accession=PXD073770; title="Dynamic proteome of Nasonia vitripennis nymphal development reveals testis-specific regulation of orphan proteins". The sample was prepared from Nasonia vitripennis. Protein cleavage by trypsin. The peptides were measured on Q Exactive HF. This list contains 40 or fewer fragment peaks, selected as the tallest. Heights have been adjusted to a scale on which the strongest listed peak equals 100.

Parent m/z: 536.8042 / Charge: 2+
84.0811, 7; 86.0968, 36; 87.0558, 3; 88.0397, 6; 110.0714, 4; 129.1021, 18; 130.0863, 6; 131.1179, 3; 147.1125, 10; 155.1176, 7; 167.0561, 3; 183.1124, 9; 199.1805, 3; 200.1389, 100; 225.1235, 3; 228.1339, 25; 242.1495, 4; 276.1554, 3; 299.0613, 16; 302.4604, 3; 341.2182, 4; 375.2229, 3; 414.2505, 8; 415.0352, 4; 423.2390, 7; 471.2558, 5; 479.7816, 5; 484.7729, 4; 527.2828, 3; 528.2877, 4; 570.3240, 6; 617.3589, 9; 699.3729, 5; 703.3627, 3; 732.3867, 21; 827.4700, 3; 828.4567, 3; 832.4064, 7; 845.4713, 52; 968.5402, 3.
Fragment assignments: 147.1125 -> y1 +K; 276.1554 -> y2 +E; 375.2229 -> y3 +V; 617.3589 -> y5 +NK; 732.3867 -> y6 +D; 845.4713 -> y7 +L; 423.2390 -> y7(2+); 479.7816 -> y8(2+) +I; 228.1339 -> b2 +NI; 341.2182 -> b3 +L; 129.1021 -> y1-H2O; 130.0863 -> y1-NH3; 87.0558 -> a1; 200.1389 -> a2; 528.2877 -> precursor-NH3(2+); 471.2558 -> LDNK internal; 84.0811 -> K-NH3 immonium; 86.0968 -> L/I immonium; 88.0397 -> D immonium
Assignment: NILDNKVEK
How sure: confident, 99%
Chemical formula: C46H81N13O16; Calculated monoisotopic mass: 1071.5924 Da; Error: +1.3 ppm; Matched intensity: 76%; Backbone bonds with an ion: 7 of 8; Order taken from the database: N5-K6